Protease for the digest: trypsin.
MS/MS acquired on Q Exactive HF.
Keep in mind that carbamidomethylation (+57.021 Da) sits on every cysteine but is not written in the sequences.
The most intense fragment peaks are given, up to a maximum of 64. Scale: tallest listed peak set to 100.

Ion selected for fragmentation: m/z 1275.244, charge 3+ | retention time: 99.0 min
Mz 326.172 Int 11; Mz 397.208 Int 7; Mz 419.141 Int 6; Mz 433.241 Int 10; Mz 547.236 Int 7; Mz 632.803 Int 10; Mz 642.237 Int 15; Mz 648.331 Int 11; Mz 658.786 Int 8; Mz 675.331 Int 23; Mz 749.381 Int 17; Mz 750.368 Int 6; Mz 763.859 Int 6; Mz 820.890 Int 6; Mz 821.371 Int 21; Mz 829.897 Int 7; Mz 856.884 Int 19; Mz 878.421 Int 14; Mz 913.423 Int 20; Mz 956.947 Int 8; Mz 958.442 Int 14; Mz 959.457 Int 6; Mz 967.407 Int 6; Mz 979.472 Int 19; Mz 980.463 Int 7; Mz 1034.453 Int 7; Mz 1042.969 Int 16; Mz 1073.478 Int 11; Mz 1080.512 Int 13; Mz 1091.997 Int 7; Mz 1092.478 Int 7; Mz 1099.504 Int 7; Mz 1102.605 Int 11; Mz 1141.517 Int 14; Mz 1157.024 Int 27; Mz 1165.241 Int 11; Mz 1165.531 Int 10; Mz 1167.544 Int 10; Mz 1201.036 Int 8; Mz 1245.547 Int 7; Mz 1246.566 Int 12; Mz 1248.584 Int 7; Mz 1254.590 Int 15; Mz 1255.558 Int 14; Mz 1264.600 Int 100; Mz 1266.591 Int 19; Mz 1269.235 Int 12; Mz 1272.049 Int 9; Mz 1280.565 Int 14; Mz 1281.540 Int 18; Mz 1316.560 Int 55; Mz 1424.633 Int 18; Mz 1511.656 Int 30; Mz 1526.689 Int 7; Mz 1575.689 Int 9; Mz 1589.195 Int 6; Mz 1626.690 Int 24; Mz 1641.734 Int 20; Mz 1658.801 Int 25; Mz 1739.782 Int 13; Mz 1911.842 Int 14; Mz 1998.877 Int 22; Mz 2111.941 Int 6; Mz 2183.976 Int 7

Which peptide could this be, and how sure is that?
SEDSKKPADDQDPIDALSGDLDSCPSTTETSQNTAK, probability 0.90

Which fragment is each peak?
326.172 -> int(DPI), 397.208 -> int(PIDA), 419.141 -> b4, 433.241 -> y4, 547.236 -> b5, 632.803 -> y12^2, 642.237 -> int(PADDQD), 648.331 -> y6, 658.786 -> b12^2, 675.331 -> b6, 749.381 -> y7, 763.859 -> b14^2, 821.371 -> b15^2, 856.884 -> b16^2, 878.421 -> y8, 913.423 -> b17^2, 956.947 -> b18^2, 958.442 -> b9, 979.472 -> y9, 1034.453 -> b20-NH3^2, 1042.969 -> b20^2, 1073.478 -> b10, 1080.512 -> y10, 1091.997 -> y21^2, 1099.504 -> b21^2, 1157.024 -> b22^2, 1167.544 -> y11, 1245.547 -> y24-H2O^2, 1254.590 -> y24^2, 1264.600 -> y12, 1269.235 -> precursor-H2O^3, 1272.049 -> b24-NH3^2, 1280.565 -> b24^2, 1316.560 -> b12, 1424.633 -> y13, 1511.656 -> y14, 1526.689 -> b14, 1626.690 -> y15, 1641.734 -> b15, 1739.782 -> y16, 1911.842 -> y18, 1998.877 -> y19, 2111.941 -> y20

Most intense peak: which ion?
The peak at m/z 1264.600 is assigned to y12, which represents the last 12 residues (PSTTETSQNTAK), charge 1+.

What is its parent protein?
Calpastatin (CAST, P20810), residues 638 to 673.

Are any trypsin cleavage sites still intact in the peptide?
The missed-cleavage count is 1, with no cut after K5.

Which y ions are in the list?
y4, y6, y7, y8, y9, y10, y11, y12, y13, y14, y15, y16, y18, y19, y20, y21 and y24.